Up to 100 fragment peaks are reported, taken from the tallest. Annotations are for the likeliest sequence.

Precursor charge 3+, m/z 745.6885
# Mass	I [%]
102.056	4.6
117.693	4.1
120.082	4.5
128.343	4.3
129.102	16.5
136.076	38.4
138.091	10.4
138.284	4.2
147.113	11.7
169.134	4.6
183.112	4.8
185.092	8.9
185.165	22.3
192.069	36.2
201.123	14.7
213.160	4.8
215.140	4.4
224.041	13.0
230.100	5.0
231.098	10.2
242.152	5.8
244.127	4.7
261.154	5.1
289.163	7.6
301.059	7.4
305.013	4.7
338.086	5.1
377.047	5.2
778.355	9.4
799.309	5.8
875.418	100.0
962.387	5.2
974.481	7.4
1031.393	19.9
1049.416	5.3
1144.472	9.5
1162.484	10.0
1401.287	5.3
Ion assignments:
875.42: y8
136.08: imm. Y
185.17: int(IV-CO)
1031.39: b9-H2O
201.12: int(SI)
231.10: int(ET)
1162.48: b10
1144.47: b10-H2O
778.36: y7
185.09: int(PS)
289.16: y2
974.48: y9
799.31: b7
1049.42: b9
962.39: b8
213.16: int(IV)
183.11: int(SI-H2O)
102.06: imm. E
Top hit: DTHETTNYSIVVPSVSSENR (prob. 0.90)
Formula: C93H147N27O37; Calculated mass: 2234.0451 Da; Intensity explained: 64%; Protein match: DNA methyltransferase A (dnmA, O31504); Position in protein: 713-732; Precursor neutral mass: 2234.044 Da; Residues whose order the peaks leave open: D1-N7, S14-E18, N19-R20

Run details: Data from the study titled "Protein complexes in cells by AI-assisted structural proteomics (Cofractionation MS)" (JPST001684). Organism(s): Bacillus subtilis subsp. subtilis str. 168. Experimental condition: strain: 168. The protein sample was treated with trypsin for digestion. Acquisition was done on Q Exactive.